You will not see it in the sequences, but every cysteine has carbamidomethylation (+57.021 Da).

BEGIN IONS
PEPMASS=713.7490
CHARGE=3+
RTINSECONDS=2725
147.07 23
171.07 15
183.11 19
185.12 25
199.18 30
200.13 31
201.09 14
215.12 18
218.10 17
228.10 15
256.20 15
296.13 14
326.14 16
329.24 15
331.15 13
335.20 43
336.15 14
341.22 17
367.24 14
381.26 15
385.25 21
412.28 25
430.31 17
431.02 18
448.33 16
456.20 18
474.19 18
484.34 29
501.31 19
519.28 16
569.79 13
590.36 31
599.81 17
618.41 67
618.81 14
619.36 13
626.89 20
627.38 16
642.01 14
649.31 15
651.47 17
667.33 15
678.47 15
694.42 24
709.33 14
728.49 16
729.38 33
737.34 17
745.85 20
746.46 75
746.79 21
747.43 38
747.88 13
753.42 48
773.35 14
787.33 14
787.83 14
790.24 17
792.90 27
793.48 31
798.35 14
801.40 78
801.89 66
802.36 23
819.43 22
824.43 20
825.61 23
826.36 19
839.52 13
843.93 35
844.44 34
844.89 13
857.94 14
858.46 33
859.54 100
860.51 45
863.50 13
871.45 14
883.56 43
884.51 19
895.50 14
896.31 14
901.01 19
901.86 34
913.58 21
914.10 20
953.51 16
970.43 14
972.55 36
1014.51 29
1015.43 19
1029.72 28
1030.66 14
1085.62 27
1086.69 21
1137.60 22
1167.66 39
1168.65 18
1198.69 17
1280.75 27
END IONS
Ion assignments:
m/z 147.07: y1+ +K
m/z 335.20: y3+ +TS
m/z 448.33: y4+ +I
m/z 618.41: y6+ +GL
m/z 746.46: y7+ +Q
m/z 859.54: y8+ +I
m/z 972.55: y9+ +I
m/z 1029.72: y10+ +G
m/z 484.34: b4+
m/z 694.42: b6+ +PI
m/z 793.48: b7+ +V
m/z 1167.66: b11+
m/z 1280.75: b12+ +I
m/z 790.24: b15++ +IQG
m/z 953.51: b18++ +LIT
m/z 728.49: y7-H2O+
m/z 215.12: a2+
m/z 430.31: y4-H2O+ or y8++
m/z 860.51: y8+ isotope
m/z 1030.66: y10+ isotope
m/z 1168.65: b11+ isotope
Likeliest peptide: IEKLPIVDDSGIIQGLITSK, 99%
Modifications: none
Share of listed intensity explained: 29%
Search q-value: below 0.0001
Protein match: Inosine-5'-monophosphate dehydrogenase (guaB, A9A5Y7)
Protein's organism: Nitrosopumilus maritimus
Order not shown by the fragments: I1-L4, P5-I6, D8-S10

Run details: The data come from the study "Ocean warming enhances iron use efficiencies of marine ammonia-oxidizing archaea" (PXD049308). Species of origin: Nitrosopumilus maritimus SCM1. Digestion was done with trypsin. For these measurements the instrument was Orbitrap Fusion. Fragment tolerance: 0.5 m/z.